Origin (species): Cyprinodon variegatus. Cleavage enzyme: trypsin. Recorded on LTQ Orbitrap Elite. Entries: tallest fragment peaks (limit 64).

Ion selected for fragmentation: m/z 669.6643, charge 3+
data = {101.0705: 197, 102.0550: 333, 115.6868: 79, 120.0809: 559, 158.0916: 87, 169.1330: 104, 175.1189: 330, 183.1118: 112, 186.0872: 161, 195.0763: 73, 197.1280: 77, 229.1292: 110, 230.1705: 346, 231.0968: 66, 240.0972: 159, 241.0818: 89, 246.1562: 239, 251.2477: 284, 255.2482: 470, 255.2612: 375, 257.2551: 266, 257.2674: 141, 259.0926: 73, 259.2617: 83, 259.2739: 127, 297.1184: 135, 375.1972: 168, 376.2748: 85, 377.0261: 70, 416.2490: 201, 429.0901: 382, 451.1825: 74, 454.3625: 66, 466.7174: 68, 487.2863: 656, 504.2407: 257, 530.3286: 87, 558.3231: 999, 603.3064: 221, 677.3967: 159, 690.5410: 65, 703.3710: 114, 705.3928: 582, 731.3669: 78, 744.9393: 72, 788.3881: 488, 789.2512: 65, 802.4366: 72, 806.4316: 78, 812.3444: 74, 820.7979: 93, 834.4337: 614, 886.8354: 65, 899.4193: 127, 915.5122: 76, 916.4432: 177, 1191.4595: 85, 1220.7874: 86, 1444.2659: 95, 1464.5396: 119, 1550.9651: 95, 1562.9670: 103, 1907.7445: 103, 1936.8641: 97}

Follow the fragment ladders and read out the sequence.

The precursor sits at m/z 669.6643 with charge 3+, so the neutral mass is 2005.971 Da.

In the y series, reading runs from the C-terminus and begins at water plus a proton (19.018):
y1 175.1189: +156.1011 = R
y2 246.1562: +71.0373 = A
y3 375.1972: +129.0410 = E
y4 504.2407: +129.0435 = E
y5 603.3064: +99.0657 = V
y6 731.3669: +128.0605 = Q
y7 788.3881: +57.0212 = G
y8 916.4432: +128.0551 = Q
Remaining mass between the last y ion and MH+: 1090.54 = a stretch that the mass alone does not identify

b series read N-terminus first; origin at a proton (1.007):
b1 416.2490: +415.2417 = W with the terminal +229.16
b2 487.2863: +71.0373 = A
b3 558.3231: +71.0368 = A
b4 705.3928: +147.0697 = F
b5 834.4337: +129.0409 = E

Given the precursor mass, the b ion at 834.4337 and the y ion at 916.4432 break bonds that are 257.11 apart: a gap (could be A + W, or E + Q, in either order)

Sequence with mass gaps: (+229.16)-WAAFE[257.11 Da]QGQVEEAR.

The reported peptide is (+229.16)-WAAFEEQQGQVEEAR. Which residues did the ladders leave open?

- EQ: calculated 257.101, observed 257.11
Peptide mass: 2005.970 Da (calculated).

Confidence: very high, 99%
Assignments: 101.0705 (immonium Q), 102.0550 (immonium E), 120.0809 (immonium F), 158.0916 (y1-NH3+), 175.1189 (y1+), 186.0872 (int QG), 229.1292 (y2-NH3+), 230.1705 (whole tag), 231.0968 (int EE-CO), 241.0818 (int EE-H2O), 246.1562 (y2+), 259.0926 (int EE), 375.1972 (y3+), 416.2490 (b1+), 487.2863 (b2+), 504.2407 (y4+), 530.3286 (a3+), 558.3231 (b3+), 603.3064 (y5+), 677.3967 (a4+), 705.3928 (b4+), 731.3669 (y6+), 788.3881 (y7+), 834.4337 (b5+), 899.4193 (y8-NH3+), 916.4432 (y8+)